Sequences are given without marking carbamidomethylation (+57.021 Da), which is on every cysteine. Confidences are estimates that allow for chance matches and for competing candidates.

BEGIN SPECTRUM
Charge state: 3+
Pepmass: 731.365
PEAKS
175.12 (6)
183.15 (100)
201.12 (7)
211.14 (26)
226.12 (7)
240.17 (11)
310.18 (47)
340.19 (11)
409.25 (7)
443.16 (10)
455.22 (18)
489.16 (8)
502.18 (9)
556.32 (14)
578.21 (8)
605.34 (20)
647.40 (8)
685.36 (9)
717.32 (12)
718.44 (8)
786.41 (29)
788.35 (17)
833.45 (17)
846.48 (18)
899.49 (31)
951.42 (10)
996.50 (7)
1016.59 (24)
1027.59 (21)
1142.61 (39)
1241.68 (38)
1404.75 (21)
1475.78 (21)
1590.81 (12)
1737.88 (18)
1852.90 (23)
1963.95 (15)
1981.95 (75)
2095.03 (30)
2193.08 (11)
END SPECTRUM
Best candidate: PIEDFDAYVDKLTEFVYK
P(correct): 99%
Other possibilities: none in contention
PTMs: none; Elemental formula: C104H150N20O32; Explained intensity: 78%; Bond coverage: 16 of 17
Fragment assignments: 183.15: a2 | 211.14: b2 | 310.18: y2 | 340.19: b3 | 409.25: y3 | 455.22: b4 | 556.32: y4 | 685.36: y5 | 717.32: b6 | 786.41: y6 | 788.35: b7 | 899.49: y7 | 951.42: b8 | 1027.59: y8 | 1142.61: y9 | 1241.68: y10 | 1404.75: y11 | 1475.78: y12 | 1590.81: y13 | 1737.88: y14 | 1852.90: y15 | 1963.95: y16-H2O | 1981.95: y16 | 2095.03: y17

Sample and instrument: Organism of origin: Enterobacter cloacae. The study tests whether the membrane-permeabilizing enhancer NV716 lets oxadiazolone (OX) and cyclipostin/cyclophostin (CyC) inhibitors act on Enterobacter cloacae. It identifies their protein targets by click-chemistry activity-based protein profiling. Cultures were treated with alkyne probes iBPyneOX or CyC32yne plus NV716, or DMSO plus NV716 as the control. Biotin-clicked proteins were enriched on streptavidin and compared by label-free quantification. Sample conditions: strain: ATCC 23355; material: cell lysate; extract: streptavidin enrichment of click-labelled proteins. The enzyme used for digestion was trypsin. The experiment used Q Exactive Plus as its mass spectrometer. Peaks come from MaxQuant's processed lists, in which most multiply charged fragments are given as 1+.